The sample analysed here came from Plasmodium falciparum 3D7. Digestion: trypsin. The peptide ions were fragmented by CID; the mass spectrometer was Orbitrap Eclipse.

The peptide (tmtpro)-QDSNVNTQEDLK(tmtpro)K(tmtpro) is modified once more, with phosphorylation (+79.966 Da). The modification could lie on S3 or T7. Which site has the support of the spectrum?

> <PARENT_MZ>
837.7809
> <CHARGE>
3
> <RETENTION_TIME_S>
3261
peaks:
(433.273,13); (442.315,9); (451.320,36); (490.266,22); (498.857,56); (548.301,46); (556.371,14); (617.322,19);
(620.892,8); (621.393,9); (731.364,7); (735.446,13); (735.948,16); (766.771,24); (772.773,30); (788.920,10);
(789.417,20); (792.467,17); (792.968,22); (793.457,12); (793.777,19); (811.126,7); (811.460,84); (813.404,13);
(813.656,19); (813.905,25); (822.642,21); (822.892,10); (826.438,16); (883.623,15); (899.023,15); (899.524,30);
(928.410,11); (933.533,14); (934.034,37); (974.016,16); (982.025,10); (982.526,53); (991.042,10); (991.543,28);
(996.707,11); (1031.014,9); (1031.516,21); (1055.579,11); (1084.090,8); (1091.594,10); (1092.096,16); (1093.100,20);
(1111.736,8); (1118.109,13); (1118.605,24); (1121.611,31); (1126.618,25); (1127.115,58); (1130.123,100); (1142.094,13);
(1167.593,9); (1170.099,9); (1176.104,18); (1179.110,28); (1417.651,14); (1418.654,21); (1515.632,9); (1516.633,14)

The site is S3: (tmtpro)-QDS(ph)NVNTQEDLK(tmtpro)K(tmtpro). The observation of y7^2+ at 735.446, y8^2+ at 792.467 and y10^2+ at 899.023 is consistent with S3 and inconsistent with T7.

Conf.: secure
Fragment ions: y1 451.320, y2 883.623, y2^2+ 442.315, y3 996.707, y3^2+ 498.857, y4 1111.736, y4^2+ 556.371, y5^2+ 620.892, y7^2+ 735.446, y8^2+ 792.467, y10^2+ 899.023, y11^2+ 982.526, b1 433.273, b2 548.301, b5 928.410, b10 1515.632, b12^2+ 1031.014, y11-H3PO4^2+ 933.533, y11-NH3^2+ 974.016, y12-H3PO4^2+ 991.042, y12-NH3^2+ 1031.516, b3-H3PO4 617.322, b4-H3PO4 731.364, b10-H3PO4 1417.651, b12-H3PO4^2+ 982.025, y5^2+ 13C 621.393, y7^2+ 13C 735.948, y8^2+ 13C 792.968, y10^2+ 13C 899.524, b10-H3PO4 13C 1418.654, b10 13C 1516.633